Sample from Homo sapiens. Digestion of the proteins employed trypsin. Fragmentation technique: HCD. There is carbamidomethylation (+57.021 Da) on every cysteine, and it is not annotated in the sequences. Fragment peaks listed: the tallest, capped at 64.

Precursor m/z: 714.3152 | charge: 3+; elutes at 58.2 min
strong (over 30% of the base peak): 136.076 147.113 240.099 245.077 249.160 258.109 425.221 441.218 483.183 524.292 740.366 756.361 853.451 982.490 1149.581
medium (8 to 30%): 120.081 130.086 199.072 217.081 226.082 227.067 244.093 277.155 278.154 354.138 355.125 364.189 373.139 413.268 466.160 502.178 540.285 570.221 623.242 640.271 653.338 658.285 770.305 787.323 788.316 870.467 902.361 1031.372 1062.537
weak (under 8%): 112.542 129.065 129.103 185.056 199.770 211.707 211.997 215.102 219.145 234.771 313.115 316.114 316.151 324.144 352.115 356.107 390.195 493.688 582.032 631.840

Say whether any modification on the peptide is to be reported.
No, nothing to report.

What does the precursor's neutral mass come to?
The neutral mass is 2139.924 Da, from (m/z − 1.00728) × 3.

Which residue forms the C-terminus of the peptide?
K = lysine.

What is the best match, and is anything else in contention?
QQNESAEDEQELSEVFMK
Estimated confidence: 0.99

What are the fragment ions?
imm. F 120.081, y1-H2O 129.103, y1-NH3 130.086, y1 147.113, int(ES-H2O) 199.072, int(ES) 217.081, int(NE-H2O) 226.082, int(ED-H2O) 227.067, b2-NH3 240.099, int(NE) 244.093, int(ED) 245.077, int(EQ) 258.109, y2 278.154, int(AED) 316.114, int(SEV) 316.151, b3-NH3 354.138, int(DEQ-H2O) 355.125, int(DEQ) 373.139, y3 425.221, b4-NH3 483.183, int(EDEQ) 502.178, y4 524.292, b5-NH3 570.221, b6-H2O 640.271, y5 653.338, b6 658.285, y6 740.366, b7-NH3 770.305, b7 787.323, y7 853.451, b8 902.361, y8 982.490

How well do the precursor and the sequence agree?
With a calculated m/z of 714.3162, the error comes to -1.3 ppm.

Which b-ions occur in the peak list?
b6, b7 and b8.

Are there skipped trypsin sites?
There are none.